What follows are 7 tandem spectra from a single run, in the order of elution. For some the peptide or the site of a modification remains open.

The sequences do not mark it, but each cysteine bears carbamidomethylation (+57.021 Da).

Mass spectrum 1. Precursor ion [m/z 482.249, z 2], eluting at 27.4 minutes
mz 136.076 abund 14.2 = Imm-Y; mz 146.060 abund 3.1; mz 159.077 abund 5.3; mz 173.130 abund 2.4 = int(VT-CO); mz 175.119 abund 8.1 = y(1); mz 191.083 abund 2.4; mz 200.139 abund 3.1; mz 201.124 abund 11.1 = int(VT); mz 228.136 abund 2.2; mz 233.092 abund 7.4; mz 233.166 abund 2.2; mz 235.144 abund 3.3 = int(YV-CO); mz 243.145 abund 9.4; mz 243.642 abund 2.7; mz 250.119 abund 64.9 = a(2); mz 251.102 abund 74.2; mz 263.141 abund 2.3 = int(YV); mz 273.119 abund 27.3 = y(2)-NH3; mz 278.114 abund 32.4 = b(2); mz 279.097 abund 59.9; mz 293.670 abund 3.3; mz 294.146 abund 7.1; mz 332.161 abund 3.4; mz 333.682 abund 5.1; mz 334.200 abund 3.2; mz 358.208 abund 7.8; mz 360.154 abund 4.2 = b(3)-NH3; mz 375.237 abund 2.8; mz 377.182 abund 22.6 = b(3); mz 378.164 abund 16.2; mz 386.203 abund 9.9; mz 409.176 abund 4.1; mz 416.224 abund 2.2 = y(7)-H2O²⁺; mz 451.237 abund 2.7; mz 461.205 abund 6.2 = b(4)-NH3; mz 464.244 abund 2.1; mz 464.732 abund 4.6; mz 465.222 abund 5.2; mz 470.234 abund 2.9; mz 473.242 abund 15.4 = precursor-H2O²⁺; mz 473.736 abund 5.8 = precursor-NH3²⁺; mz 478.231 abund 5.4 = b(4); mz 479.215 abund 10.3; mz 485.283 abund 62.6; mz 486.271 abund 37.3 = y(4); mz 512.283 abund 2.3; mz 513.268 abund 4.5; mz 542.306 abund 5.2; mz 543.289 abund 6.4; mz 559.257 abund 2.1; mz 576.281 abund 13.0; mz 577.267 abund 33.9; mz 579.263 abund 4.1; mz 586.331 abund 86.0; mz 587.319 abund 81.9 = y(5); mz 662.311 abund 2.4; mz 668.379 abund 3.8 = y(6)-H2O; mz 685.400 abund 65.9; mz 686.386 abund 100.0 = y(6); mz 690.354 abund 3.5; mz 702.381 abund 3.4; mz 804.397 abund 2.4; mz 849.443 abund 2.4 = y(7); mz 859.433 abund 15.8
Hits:
1. NYVTPVN(+0.98)R, probability 0.50
2. N(+0.98)YVTPVNR, probability 0.50
Positional isomers that this scan does not fully resolve.

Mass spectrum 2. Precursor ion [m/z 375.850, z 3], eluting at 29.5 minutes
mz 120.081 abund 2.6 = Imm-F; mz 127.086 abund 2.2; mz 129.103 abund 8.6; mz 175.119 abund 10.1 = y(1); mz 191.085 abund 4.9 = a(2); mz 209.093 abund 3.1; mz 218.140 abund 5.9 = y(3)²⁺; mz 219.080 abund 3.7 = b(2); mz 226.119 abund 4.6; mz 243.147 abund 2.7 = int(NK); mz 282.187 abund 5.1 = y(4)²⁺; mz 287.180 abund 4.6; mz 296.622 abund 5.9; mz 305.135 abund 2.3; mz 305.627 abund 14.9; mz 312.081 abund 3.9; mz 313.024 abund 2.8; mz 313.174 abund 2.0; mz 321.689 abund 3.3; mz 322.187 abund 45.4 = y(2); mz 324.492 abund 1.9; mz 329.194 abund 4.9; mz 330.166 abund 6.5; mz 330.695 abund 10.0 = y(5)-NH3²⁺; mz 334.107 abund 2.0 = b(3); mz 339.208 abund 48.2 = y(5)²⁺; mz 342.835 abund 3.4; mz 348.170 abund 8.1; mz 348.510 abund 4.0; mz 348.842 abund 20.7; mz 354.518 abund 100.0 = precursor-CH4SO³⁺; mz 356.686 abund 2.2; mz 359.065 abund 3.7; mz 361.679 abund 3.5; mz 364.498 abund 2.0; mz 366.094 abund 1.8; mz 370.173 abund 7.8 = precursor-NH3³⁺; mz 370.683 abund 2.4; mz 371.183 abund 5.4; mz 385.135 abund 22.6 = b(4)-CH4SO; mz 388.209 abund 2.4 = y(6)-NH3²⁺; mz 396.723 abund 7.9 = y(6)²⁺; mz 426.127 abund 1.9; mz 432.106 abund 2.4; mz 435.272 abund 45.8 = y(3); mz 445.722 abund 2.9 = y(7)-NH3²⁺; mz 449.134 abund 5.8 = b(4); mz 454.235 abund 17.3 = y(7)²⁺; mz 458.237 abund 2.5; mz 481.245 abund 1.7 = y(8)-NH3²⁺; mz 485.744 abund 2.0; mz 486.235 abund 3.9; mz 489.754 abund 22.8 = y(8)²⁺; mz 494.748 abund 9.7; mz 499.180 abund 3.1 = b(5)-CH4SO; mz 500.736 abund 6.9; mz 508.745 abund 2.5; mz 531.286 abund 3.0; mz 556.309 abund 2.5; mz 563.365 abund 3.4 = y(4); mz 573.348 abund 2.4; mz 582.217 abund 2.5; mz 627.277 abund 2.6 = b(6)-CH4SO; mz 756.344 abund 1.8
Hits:
1. M(+15.99)ADDNKLFR, probability 0.99
PTMs: oxidation on M1 | Elemental formula: C47H76N14O16S | Residues whose order the peaks leave open: none

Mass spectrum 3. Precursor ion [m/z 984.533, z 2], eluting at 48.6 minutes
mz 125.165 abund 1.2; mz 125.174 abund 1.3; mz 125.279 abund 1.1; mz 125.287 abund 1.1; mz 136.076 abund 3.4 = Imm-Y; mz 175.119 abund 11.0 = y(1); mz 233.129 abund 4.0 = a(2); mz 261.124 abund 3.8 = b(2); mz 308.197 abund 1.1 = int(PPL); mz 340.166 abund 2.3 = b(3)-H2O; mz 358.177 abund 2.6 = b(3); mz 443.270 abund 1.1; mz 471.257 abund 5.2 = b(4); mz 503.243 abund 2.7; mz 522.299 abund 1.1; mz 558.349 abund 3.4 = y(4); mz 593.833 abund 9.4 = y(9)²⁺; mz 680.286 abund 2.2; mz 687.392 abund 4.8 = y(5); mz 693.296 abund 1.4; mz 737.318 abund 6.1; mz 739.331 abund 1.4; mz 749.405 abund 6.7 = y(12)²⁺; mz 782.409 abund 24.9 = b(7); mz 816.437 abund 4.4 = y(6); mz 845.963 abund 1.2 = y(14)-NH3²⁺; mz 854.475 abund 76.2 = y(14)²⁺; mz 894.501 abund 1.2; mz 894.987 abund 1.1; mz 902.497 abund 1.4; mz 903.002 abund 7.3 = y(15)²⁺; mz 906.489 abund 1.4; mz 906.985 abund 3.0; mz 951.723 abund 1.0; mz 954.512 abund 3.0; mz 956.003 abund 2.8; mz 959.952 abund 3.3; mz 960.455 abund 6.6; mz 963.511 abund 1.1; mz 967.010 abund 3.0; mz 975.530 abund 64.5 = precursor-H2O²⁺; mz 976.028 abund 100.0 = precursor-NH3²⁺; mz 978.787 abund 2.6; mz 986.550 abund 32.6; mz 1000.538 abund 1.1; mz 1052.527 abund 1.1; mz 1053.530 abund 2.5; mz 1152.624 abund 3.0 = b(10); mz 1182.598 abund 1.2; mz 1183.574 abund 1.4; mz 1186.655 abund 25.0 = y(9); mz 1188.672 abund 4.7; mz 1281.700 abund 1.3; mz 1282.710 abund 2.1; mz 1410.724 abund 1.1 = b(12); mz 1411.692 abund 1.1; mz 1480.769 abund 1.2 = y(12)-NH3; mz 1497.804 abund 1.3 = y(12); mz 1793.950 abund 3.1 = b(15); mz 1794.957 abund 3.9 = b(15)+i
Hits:
1. YPPLPVDKLEEEINRR, probability 0.99
PTMs: none | Elemental formula: C88H142N24O27 | Residues whose order the peaks leave open: P5-D7, K8-E10, I13-R15

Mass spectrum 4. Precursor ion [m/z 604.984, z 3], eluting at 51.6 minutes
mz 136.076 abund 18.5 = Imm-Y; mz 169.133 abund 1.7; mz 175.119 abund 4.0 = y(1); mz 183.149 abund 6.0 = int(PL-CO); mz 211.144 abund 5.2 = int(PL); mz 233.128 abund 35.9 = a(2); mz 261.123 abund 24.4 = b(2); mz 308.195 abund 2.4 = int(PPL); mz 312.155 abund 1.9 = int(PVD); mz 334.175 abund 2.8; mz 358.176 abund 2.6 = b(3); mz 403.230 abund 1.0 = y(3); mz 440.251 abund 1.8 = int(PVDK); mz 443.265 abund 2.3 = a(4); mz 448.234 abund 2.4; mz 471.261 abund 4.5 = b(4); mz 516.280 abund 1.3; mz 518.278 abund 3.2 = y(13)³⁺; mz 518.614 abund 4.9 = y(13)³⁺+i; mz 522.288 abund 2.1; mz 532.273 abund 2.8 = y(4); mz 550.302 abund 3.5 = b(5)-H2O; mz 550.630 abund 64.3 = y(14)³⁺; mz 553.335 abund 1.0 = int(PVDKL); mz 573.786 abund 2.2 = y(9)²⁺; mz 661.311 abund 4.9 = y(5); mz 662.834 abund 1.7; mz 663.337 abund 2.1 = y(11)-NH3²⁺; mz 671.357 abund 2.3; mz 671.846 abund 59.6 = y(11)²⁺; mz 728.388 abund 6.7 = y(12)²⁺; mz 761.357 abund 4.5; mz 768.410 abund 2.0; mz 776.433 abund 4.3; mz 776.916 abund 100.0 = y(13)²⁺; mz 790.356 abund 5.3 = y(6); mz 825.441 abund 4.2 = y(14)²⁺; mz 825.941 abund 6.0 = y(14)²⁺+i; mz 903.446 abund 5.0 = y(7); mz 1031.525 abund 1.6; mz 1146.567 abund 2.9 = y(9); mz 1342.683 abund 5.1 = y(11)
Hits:
1. YPPLPVDKLEEEIN(+0.98)R, probability 0.99
PTMs: deamidation on N14 | Elemental formula: C82H129N19O27 | Residues whose order the peaks leave open: P5-V6, D7-K8, I13-N14

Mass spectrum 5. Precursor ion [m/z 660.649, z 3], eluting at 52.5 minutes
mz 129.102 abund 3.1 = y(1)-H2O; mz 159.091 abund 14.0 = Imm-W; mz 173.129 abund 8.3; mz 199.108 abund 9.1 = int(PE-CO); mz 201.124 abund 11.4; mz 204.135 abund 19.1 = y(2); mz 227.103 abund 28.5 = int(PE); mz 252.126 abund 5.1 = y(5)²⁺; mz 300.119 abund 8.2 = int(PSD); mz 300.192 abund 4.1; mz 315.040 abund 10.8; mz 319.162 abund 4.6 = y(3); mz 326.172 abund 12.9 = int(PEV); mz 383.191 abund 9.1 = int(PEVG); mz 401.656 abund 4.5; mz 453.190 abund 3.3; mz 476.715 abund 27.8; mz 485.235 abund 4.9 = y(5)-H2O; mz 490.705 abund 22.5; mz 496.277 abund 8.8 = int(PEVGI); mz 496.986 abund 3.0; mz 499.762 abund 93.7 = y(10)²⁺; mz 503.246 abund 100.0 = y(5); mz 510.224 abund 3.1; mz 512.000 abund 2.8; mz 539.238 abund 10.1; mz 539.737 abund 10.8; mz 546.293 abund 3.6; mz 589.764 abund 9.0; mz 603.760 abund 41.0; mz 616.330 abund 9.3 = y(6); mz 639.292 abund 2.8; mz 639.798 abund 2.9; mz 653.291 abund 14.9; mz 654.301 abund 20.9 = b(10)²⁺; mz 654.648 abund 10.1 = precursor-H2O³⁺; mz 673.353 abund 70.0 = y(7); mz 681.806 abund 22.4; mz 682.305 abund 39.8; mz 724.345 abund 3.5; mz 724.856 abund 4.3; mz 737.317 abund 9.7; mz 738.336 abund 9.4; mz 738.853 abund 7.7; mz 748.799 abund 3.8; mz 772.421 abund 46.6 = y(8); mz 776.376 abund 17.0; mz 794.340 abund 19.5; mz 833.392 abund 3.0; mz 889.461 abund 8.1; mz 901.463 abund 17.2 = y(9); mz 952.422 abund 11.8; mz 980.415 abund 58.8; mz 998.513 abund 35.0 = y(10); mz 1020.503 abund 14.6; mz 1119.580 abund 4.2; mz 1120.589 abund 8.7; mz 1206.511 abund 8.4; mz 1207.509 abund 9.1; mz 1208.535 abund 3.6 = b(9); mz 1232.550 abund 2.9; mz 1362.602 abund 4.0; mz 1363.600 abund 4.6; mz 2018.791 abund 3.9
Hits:
1. (+42.01)-QFHFHGWPEVGIPSDGK, probability 0.99
PTMs: acetylation on the N-terminus | Elemental formula: C93H126N24O25 | Residues whose order the peaks leave open: Q1-W7, P13-S14, G16-K17

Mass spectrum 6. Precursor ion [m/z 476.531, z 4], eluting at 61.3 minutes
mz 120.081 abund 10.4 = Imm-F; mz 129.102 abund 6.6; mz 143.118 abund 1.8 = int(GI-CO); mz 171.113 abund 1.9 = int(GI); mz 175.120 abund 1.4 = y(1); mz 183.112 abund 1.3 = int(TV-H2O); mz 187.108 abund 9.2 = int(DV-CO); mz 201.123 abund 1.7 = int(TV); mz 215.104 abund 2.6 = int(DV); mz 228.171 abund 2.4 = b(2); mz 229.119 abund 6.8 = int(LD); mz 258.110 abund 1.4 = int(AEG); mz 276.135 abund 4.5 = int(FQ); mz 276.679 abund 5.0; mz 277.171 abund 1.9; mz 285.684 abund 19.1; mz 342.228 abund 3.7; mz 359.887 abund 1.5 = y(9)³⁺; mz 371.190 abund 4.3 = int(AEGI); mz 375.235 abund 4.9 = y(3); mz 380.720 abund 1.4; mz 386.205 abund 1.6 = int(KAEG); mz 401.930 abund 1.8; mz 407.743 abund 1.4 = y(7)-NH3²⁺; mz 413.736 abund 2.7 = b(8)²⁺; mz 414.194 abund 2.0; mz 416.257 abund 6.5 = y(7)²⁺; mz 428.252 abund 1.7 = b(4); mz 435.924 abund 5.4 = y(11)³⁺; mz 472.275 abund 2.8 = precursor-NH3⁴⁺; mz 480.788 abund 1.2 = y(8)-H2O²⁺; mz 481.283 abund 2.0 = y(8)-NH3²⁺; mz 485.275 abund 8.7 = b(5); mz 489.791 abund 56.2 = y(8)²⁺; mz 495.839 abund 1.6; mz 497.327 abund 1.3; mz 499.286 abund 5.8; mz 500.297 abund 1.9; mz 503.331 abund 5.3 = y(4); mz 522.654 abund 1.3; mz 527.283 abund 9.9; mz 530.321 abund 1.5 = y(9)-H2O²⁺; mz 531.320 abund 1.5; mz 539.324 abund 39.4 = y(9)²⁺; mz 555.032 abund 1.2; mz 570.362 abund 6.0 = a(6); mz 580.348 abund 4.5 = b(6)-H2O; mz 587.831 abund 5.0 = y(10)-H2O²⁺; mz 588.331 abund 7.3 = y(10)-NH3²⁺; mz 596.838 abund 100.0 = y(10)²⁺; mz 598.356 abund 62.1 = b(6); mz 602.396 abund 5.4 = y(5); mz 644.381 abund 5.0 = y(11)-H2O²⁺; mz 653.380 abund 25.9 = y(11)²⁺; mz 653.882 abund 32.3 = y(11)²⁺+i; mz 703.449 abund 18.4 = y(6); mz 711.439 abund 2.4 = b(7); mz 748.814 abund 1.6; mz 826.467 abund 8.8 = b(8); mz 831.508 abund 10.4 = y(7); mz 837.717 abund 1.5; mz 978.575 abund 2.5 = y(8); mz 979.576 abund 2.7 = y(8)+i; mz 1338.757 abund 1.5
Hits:
1. VKAEGILDVFQTVKSLR, probability 0.99
PTMs: none | Elemental formula: C86H147N23O25 | Residues whose order the peaks leave open: V1-K2, A3-E4, S15-L16

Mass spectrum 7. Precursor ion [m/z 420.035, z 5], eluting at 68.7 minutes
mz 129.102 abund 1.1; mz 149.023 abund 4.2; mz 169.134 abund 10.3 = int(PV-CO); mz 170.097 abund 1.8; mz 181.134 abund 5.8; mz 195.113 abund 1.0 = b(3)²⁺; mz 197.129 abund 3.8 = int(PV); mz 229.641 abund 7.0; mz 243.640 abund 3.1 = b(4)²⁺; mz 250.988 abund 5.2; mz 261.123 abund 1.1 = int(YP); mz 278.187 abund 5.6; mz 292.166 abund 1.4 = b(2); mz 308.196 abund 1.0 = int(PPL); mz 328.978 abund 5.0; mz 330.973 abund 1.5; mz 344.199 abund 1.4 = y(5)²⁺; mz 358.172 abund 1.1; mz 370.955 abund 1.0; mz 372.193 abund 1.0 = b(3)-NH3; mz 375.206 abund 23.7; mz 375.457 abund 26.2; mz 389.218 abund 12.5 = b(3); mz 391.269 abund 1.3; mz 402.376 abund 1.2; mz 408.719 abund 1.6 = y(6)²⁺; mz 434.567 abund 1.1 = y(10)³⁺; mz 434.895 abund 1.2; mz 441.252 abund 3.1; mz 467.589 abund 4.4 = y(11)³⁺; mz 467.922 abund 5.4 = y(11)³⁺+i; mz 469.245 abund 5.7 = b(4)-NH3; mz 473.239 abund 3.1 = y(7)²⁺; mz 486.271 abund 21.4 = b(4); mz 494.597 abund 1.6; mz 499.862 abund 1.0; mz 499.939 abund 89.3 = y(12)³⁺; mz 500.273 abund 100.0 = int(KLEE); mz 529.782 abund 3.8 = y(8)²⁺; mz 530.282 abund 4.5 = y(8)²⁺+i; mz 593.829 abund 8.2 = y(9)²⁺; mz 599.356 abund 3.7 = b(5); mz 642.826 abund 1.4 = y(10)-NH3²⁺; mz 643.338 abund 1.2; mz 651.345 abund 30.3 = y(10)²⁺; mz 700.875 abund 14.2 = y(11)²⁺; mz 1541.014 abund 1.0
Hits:
1. KYPPLPVDKLEEEINRR, probability 0.99
PTMs: none | Elemental formula: C94H154N26O28 | Residues whose order the peaks leave open: K1-Y2, E13-R17

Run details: Sample: Homo sapiens. The proteins had been digested by trypsin. Dissociation method: HCD.